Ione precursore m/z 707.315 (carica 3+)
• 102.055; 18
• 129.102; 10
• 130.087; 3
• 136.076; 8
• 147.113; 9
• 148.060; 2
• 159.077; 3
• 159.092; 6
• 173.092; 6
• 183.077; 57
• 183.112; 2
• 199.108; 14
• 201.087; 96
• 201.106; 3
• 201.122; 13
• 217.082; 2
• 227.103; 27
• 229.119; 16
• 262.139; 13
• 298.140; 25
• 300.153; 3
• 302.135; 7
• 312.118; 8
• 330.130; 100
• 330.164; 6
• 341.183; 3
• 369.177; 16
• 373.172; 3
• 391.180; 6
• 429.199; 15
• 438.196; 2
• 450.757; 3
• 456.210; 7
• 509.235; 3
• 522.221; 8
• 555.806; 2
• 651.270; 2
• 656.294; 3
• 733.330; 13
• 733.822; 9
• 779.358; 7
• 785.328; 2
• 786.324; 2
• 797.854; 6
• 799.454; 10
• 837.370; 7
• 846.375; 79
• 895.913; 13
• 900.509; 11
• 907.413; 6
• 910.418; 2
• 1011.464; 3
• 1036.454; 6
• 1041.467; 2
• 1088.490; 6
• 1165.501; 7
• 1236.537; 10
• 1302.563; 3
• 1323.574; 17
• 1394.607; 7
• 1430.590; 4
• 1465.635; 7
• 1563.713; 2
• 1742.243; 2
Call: [Acetyl]-SAEVPEAASAEEQKEMEDK
Probability: 0.99
Modified residues: acetylation on the N-terminus; Cleavages seen: 17 of 18; Protein match: cAMP-regulated phosphoprotein 19 (ARPP19, P56211); Protein's organism: Homo sapiens
Labelled peaks:
• 102.055; 18 a1+
• 129.102; 10 y1-H2O+
• 130.087; 3 y1-NH3+
• 136.076; 8 ?
• 147.113; 9 y1+
• 148.060; 2 ?
• 159.077; 3 AS internal
• 159.092; 6 ?
• 173.092; 6 a2+
• 183.077; 57 b2-H2O+
• 183.112; 2 ?
• 199.108; 14 PE-CO internal
• 201.087; 96 b2+
• 201.106; 3 ?
• 201.122; 13 EV-CO internal
• 217.082; 2 ?
• 227.103; 27 PE internal
• 229.119; 16 EV internal
• 262.139; 13 y2+
• 298.140; 25 PEA internal
• 300.153; 3 AEV internal
• 302.135; 7 a3+
• 312.118; 8 b3-H2O+
• 330.130; 100 b3+
• 330.164; 6 ?
• 341.183; 3 ?
• 369.177; 16 PEAA internal
• 373.172; 3 y3-H2O+
• 391.180; 6 y3+
• 429.199; 15 b4+
• 438.196; 2 ?
• 450.757; 3 ?
• 456.210; 7 PEAAS internal
• 509.235; 3 ?
• 522.221; 8 y4+
• 555.806; 2 ?
• 651.270; 2 y5+
• 656.294; 3 ?
• 733.330; 13 y13++
• 733.822; 9 ?
• 779.358; 7 y6+
• 785.328; 2 ?
• 786.324; 2 ?
• 797.854; 6 y14++
• 799.454; 10 ?
• 837.370; 7 y15-H2O++
• 846.375; 79 y15++
• 895.913; 13 y16++
• 900.509; 11 ?
• 907.413; 6 y7+
• 910.418; 2 ?
• 1011.464; 3 ?
• 1036.454; 6 y8+
• 1041.467; 2 ?
• 1088.490; 6 ?
• 1165.501; 7 y9+
• 1236.537; 10 y10+
• 1302.563; 3 ?
• 1323.574; 17 y11+
• 1394.607; 7 y12+
• 1430.590; 4 ?
• 1465.635; 7 y13+
• 1563.713; 2 ?
• 1742.243; 2 ?

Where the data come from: Organism(s): Homo sapiens. The sample: strain: MCF7; material: cell line. The peptides come from proteins digested with trypsin. Method used for fragmentation: HCD.